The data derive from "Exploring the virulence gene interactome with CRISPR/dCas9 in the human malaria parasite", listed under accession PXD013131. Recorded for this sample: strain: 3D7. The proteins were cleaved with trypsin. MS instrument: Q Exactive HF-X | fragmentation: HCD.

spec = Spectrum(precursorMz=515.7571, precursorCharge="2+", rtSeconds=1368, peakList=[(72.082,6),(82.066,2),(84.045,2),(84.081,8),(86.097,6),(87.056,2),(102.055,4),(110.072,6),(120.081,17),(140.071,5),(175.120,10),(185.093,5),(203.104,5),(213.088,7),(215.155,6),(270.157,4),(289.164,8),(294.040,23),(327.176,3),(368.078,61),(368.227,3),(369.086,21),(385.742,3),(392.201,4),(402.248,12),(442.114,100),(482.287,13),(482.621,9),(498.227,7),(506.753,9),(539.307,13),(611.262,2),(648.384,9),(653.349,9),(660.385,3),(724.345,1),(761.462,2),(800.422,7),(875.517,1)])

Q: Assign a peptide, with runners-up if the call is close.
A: ETFNHLNR
Chance of being right: 99%

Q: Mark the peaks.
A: 175.120 [y1], 289.164 [y2], 402.248 [y3], 539.307 [y4], 270.157 [y4++], 653.349 [y5], 327.176 [y5++], 800.422 [y6], 392.201 [y6-NH3++], 213.088 [b2-H2O], 611.262 [b5-H2O], 724.345 [b6-H2O], 102.055 [a1], 203.104 [a2], 506.753 [precursor-H2O++], 84.045 [E-H2O immonium], 86.097 [L/I immonium], 87.056 [N immonium], 110.072 [H immonium], 120.081 [F immonium]

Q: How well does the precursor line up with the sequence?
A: The m/z calculates to 515.7569, so the error is +0.4 ppm.

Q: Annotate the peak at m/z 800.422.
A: That peak, m/z 800.422, is y6: the last 6 residues (FNHLNR), charge 1+.

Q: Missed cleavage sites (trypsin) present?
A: Zero missed sites.